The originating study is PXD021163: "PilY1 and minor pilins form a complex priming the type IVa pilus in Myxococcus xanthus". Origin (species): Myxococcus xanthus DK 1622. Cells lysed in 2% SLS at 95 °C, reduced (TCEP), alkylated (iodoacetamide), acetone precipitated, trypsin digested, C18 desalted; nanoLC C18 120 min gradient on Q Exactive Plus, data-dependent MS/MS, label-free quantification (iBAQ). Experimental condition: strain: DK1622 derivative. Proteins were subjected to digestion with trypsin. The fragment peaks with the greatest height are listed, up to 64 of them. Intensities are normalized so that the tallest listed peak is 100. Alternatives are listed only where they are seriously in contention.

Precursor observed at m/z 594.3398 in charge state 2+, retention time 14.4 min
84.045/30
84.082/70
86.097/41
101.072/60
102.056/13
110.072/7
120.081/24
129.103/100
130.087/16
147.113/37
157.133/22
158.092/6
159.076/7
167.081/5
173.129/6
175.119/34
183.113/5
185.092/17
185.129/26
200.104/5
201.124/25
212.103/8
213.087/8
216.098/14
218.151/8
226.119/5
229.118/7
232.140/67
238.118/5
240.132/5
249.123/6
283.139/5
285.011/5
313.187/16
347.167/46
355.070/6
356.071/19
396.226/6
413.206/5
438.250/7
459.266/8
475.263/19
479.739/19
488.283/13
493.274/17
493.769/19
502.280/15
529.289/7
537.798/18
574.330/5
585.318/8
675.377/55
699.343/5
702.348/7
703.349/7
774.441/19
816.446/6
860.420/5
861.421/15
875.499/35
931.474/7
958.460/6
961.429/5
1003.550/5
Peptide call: LAQTVTVKN[Deamidated]GR, 99%
Matched intensity: 61%
Source protein: Aconitate hydratase (acnA, Q1DCK3)
Organism: Myxococcus xanthus
Precursor neutral mass: 1186.665 Da
Stretches of unproven order: none
Peak labels:
84.045/30 (immonium Q-NH3)
84.082/70 (immonium K-NH3)
86.097/41 (immonium L/I)
101.072/60 (immonium Q)
102.056/13 (?)
110.072/7 (?)
120.081/24 (?)
129.103/100 (?)
130.087/16 (?)
147.113/37 (?)
157.133/22 (a_2)
158.092/6 (y_1-NH3)
159.076/7 (?)
167.081/5 (?)
173.129/6 (int TV-CO)
175.119/34 (y_1)
183.113/5 (int TV-H2O)
185.092/17 (?)
185.129/26 (b_2)
200.104/5 (int AQ)
201.124/25 (int TV)
212.103/8 (?)
213.087/8 (?)
216.098/14 (?)
218.151/8 (?)
226.119/5 (?)
229.118/7 (?)
232.140/67 (y_2)
238.118/5 (?)
240.132/5 (?)
249.123/6 (?)
283.139/5 (?)
285.011/5 (?)
313.187/16 (b_3)
347.167/46 (y_3)
355.070/6 (?)
356.071/19 (?)
396.226/6 (b_4-H2O)
413.206/5 (?)
438.250/7 (y_8++)
459.266/8 (?)
475.263/19 (y_4)
479.739/19 (?)
488.283/13 (?)
493.274/17 (y_9-H2O++)
493.769/19 (y_9-NH3++)
502.280/15 (y_9++)
529.289/7 (y_10-NH3++)
537.798/18 (y_10++)
574.330/5 (y_5)
585.318/8 (?)
675.377/55 (y_6)
699.343/5 (?)
702.348/7 (?)
703.349/7 (?)
774.441/19 (y_7)
816.446/6 (?)
860.420/5 (?)
861.421/15 (?)
875.499/35 (y_8)
931.474/7 (?)
958.460/6 (?)
961.429/5 (?)
1003.550/5 (y_9)